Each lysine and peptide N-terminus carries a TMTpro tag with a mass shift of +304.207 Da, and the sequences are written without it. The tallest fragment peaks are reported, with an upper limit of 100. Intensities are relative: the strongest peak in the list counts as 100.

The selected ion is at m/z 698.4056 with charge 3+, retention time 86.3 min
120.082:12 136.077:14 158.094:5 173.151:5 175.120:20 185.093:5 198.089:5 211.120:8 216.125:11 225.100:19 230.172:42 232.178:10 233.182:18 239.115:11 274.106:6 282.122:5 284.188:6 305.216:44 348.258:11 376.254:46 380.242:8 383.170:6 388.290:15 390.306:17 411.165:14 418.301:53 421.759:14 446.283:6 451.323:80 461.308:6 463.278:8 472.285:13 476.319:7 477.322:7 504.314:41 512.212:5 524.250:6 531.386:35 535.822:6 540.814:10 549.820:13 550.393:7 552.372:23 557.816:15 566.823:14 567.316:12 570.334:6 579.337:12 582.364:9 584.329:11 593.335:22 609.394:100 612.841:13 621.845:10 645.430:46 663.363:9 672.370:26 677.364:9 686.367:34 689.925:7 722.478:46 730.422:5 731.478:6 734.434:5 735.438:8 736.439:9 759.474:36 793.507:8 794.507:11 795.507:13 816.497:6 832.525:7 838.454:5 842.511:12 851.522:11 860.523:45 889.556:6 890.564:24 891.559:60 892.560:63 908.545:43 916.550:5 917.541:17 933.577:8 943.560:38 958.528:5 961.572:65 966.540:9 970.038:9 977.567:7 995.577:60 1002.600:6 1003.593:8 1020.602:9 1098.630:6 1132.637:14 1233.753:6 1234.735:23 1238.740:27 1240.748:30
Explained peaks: 609.394 (y3), 451.323 (y1), 961.572 (b6), 995.577 (y7), 418.301 (b1), 645.430 (b3), 722.478 (y4), 860.523 (b5), 305.216 (tag ion), 908.545 (y6), 943.560 (b6-H2O), 759.474 (b4), 531.386 (b2), 686.367 (b10(2+)), 552.372 (y2), 593.335 (b8(2+)), 225.100 (int(HS)), 390.306 (a1), 557.816 (y8-H2O(2+)), 566.823 (y8(2+)), 1132.637 (y8), 411.165 (int(HSGE)), 549.820 (b7(2+)), 612.841 (b9-H2O(2+)), 842.511 (b5-H2O), 851.522 (y5), 239.115 (int(TH)), 584.329 (b8-H2O(2+)), 540.814 (b7-H2O(2+)), 621.845 (b9(2+)), 677.364 (b10-H2O(2+)), 211.120 (int(TH-CO)), 933.577 (a6), 832.525 (a5), 977.567 (y7-H2O), 731.478 (a4), 383.170 (int(THSG)), 274.106 (int(SGE)), 1098.630 (b7), 838.454 (y13(2+)), 282.122 (int(HSG))
Sequence: LLNNTTHSGEIGTK
Confidence: 0.99
Modified residues: only the fixed ones | Formula: C78[13C]14H155N21[15N]4O29 | Mass error: +8.4 ppm | Cleavages seen: 13 of 13 | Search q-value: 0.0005 | Protein match: 3',5'-cyclic-AMP phosphodiesterase 7B (Pde7b, Q9QXQ1) | Residues: 53-66 | Species: Mus musculus | Neutral mass: 2092.195 Da | Order taken from the database: none

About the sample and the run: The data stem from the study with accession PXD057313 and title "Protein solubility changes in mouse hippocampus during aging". The biological source of the sample is Mus musculus. The study examines how protein solubility changes in the mouse hippocampus during aging, profiling soluble and insoluble protein fractions. Samples from different ages and fractions were labelled with 18-plex TMT, pooled, and fractionated by basic pH reverse phase chromatography, so each run holds all conditions. Sample conditions: run type: fraction series; material: hippocampus; fraction: 9. The enzyme used for digestion was trypsin. The instrument was Orbitrap Exploris 480, and the fragmentation method was HCD.